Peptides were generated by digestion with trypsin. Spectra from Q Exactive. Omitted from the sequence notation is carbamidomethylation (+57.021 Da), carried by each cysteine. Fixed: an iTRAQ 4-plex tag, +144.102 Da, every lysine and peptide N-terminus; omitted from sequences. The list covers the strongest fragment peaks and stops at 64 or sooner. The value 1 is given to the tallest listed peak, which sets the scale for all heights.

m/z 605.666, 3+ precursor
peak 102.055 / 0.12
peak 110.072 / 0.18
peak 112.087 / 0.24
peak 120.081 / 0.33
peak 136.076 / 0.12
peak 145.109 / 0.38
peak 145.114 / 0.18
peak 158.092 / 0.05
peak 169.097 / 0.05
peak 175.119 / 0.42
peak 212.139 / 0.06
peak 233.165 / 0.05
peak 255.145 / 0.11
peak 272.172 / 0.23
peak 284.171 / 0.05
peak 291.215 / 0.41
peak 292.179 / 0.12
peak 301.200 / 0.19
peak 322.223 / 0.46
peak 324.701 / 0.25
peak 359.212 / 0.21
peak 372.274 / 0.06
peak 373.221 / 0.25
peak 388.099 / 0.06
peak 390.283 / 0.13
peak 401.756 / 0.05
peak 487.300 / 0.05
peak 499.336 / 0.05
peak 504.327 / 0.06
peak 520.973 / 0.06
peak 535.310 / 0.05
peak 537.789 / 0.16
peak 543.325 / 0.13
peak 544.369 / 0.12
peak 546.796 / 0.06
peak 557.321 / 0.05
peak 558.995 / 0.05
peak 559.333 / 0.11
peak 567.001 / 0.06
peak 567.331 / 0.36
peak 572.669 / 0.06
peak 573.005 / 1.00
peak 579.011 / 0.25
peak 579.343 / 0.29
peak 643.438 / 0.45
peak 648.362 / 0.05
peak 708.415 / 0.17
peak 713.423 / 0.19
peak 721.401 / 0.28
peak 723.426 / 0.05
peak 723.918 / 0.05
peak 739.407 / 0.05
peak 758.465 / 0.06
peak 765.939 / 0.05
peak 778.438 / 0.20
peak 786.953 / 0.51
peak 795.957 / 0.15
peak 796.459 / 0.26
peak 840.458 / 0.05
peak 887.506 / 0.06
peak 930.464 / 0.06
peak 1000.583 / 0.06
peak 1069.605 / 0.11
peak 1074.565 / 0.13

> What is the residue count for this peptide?
Its length is 12 residues.

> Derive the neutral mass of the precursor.
Neutral mass: 1813.976 Da; formula: (m/z − 1.00728) × 3.

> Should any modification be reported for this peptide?
Yes, the peptide has phosphorylation on S5.

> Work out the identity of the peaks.
573.005,p-H3PO4+++
322.223,y4++
643.438,y4
175.119,y1
145.109,cleaved tag
120.081,Imm-F
324.701,b4++
112.087,Imm-R-NH3
272.172,y2
359.212,b5-H3PO4++
713.423,y11-H3PO4++
537.789,b8-H3PO4++
1074.565,b8-H3PO4
292.179,b1
102.055,Imm-E
544.369,y3
1069.605,y8-H3PO4
255.145,y2-NH3
758.465,y5
887.506,y6
372.274,internal-VK
1000.583,y7
723.426,b10-H3PO4++
487.300,internal-DVK
535.310,y8-H3PO4++
158.092,y1-NH3

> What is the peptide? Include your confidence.
1. FLSRS[+79.9663]LEDVKPR (0.99)

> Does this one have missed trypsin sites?
Missed after R4; count 1.